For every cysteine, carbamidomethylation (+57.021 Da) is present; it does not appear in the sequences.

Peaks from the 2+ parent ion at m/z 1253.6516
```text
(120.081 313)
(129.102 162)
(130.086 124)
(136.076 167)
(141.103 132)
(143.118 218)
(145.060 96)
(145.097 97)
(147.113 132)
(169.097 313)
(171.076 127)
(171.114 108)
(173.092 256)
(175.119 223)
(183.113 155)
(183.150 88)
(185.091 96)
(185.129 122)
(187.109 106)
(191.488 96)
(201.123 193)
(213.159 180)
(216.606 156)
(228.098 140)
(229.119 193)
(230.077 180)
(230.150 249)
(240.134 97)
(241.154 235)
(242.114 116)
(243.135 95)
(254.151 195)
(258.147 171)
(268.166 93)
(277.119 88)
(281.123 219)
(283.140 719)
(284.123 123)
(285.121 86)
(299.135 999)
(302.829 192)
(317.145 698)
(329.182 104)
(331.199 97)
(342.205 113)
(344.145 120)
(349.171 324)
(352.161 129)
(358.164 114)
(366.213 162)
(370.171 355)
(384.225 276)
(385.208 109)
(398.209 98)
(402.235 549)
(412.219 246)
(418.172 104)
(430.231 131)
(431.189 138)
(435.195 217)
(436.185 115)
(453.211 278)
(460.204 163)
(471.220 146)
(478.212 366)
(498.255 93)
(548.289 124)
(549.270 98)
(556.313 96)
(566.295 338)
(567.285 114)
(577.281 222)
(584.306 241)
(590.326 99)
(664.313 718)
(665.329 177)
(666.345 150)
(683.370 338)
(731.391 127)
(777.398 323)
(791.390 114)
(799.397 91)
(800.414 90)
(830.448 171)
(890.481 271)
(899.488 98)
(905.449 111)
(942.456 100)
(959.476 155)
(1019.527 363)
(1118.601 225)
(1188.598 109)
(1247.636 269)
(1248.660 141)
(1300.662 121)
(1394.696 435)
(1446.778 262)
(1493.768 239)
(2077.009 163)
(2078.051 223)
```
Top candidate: ATSGIPANSTLVFEVELLSVESDK (99%)
Monoisotopic mass: 2505.2850 Da
Precursor error: +1.4 ppm
Share of listed intensity explained: 48%
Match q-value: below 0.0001
From protein: Peptidyl-prolyl cis-trans isomerase (fkpA, B4EYW5)
Residues whose order the peaks leave open: A1-T2, S3-G4, P6-S9, T10-L11, S22-D23
Ion assignments:
* 147.113 = y1 +K
* 349.171 = y3 +SD
* 478.212 = y4 +E
* 577.281 = y5 +V
* 664.313 = y6 +S
* 777.398 = y7 +L
* 890.481 = y8 +L
* 1019.527 = y9 +E
* 1118.601 = y10 +V
* 1247.636 = y11 +E
* 1394.696 = y12 +F
* 1493.768 = y13 +V
* 173.092 = b2 +AT
* 317.145 = b4 +SG
* 430.231 = b5 +I
* 799.397 = b9
* 129.102 = y1-H2O
* 130.086 = y1-NH3
* 460.204 = y4-H2O
* 242.114 = b3-H2O
* 299.135 = b4-H2O
* 412.219 = b5-H2O
* 145.097 = a2
* 402.235 = a5
* 240.134 = int SGI-H2O
* 258.147 = int SGI
* 268.166 = int GIP
* 283.140 = int PAN
* 370.171 = int PANS
* 471.220 = int PANST
* 584.306 = int PANSTL
* 120.081 = imm(F)

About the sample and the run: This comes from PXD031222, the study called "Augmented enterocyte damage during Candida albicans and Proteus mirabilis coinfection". Species in the dataset: Candida albicans and Proteus mirabilis HI4320. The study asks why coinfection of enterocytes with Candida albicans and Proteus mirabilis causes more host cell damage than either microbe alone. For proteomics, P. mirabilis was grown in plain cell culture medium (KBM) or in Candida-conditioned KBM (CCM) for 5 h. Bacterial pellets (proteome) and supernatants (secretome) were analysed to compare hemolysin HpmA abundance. Recorded for this sample: strain: HI4320; medium: KBM cell culture medium; treatment: none (unconditioned medium); time: 5 h. Enzyme used for proteolysis: trypsin. Instrument | Q Exactive HF.